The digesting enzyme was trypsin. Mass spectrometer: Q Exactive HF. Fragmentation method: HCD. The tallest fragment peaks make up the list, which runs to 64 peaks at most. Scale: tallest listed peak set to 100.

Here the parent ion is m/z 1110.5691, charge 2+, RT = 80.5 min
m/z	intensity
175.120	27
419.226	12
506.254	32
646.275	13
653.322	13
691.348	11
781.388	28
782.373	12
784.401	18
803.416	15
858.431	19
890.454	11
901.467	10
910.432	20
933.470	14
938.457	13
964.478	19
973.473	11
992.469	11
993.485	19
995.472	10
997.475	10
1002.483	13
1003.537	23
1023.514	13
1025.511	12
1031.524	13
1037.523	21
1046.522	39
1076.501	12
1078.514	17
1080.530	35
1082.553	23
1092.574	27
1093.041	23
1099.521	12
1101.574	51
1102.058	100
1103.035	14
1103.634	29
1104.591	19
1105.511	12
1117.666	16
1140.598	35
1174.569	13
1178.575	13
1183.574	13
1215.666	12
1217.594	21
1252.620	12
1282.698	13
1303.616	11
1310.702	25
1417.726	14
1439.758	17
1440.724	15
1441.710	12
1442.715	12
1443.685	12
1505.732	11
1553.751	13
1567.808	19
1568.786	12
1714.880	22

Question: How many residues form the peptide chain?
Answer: Number of residues: 21.

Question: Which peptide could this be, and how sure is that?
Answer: WRYPSLSLHGIEGAFSGSGAK
Probability: 99%

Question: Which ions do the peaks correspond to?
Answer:
* 419.23 = y5
* 506.25 = b3
* 653.32 = y7
* 781.39 = y9
* 784.40 = b14++
* 803.42 = b6
* 890.45 = b7
* 901.47 = b16++
* 910.43 = y10
* 964.48 = b18-H2O++
* 973.47 = b18++
* 993.49 = b19-NH3++
* 1003.54 = b8
* 1023.51 = y11
* 1037.52 = b20++
* 1080.53 = y12
* 1101.57 = p-H2O++
* 1102.06 = p-NH3++
* 1140.60 = b9
* 1217.59 = y13
* 1310.70 = b11
* 1417.73 = y15
* 1439.76 = b12
* 1567.81 = b14
* 1714.88 = b15

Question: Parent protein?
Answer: Cytosolic non-specific dipeptidase (CNDP2, Q96KP4), residues 309 to 329.

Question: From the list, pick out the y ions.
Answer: y5, y7, y9, y10, y11, y12, y13 and y15.